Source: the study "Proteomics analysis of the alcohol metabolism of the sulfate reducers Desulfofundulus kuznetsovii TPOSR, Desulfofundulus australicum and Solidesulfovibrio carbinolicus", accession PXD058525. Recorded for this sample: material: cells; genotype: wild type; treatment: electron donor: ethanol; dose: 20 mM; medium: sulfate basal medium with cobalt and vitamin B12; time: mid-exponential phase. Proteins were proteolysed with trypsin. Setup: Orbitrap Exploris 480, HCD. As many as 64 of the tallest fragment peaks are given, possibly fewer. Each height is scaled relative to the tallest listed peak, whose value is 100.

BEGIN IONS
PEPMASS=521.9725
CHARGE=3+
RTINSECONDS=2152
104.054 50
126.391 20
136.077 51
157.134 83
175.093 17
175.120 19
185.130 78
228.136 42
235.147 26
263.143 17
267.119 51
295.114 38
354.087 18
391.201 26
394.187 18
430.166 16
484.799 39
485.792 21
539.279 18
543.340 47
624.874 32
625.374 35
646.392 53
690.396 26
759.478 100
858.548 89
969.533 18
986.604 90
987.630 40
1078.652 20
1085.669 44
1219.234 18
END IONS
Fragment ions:
* 175.120 = y1 +R
* 646.392 = y5
* 759.478 = y6 +L
* 858.548 = y7 +V
* 986.604 = y8 +Q
* 1085.669 = y9 +V
* 543.340 = y9++
* 624.874 = y10++ +Y
* 690.396 = y11++ +M
* 185.130 = b2 +LA
* 484.799 = y8-H2O++
* 157.134 = a2
* 228.136 = int(VQ)
* 235.147 = int(YV-CO)
* 263.143 = int(YV)
* 267.119 = int(MY-CO)
* 295.114 = int(MY)
* 391.201 = int(YVQ)
* 104.054 = Imm-M
* 136.077 = Imm-Y
* 625.374 = y10++ M+1
Suggested sequence: LAMYVQVLETLKR
Est. probability: 99%
Precursor error: +6.5 ppm
Matched intensity: 82%
Backbone bonds with an ion: 8 of 12
Protein: Redox-sensing transcriptional repressor Rex (rex, A0A4P6HI90)
Position in protein: 14-26
Residues whose order the peaks leave open: L1-A2, E9-K12